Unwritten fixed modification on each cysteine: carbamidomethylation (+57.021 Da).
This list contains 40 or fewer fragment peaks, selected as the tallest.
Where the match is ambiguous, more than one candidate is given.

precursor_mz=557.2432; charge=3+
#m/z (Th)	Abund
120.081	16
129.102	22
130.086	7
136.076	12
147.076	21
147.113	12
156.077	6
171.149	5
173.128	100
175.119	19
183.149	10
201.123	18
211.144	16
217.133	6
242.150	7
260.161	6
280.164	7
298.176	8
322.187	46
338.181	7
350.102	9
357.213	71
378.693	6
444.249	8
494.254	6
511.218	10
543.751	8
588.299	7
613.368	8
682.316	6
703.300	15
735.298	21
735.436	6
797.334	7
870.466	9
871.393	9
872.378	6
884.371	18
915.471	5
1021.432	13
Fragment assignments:
175.119: y_1
322.187: y_2
682.316: y_6
797.334: y_7
884.371: y_8
1021.432: y_9
511.218: y_9^2
735.298: y_13^2
201.123: b_2
703.300: y_13-CH4SO^2
173.128: a_2
260.161: a_3
350.102: int. SDM[Oxidation]
120.081: immonium F
ID: SLSDM[Oxidation]VHSDTSGDFR
Probability correct: 99%
Runners-up: n/a
Modified residues: oxidation on M5
Formula: C67H104N20O28S
Calculated monoisotopic mass: 1668.7050 Da
Error: +1.7 ppm
Intensity explained: 51%
Bond coverage: 7 of 14
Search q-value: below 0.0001
Protein match: Annexin A13 (Anxa13, Q99JG3)
Taxon: Mus musculus
Observed mass: 1668.708 Da
Order not fixed by the main ion series: S1-L2, S3-V6, T10-D13

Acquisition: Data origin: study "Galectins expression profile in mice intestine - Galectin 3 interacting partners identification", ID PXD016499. Species of origin: Mus musculus. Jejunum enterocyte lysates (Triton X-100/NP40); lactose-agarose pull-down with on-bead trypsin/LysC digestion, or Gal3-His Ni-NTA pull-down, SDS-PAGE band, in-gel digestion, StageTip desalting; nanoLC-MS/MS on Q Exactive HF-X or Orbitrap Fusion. Recorded for this sample: strain: C57BL/6; material: jejunum enterocytes. Protein digestion was performed with trypsin. The spectra were recorded with HCD fragmentation.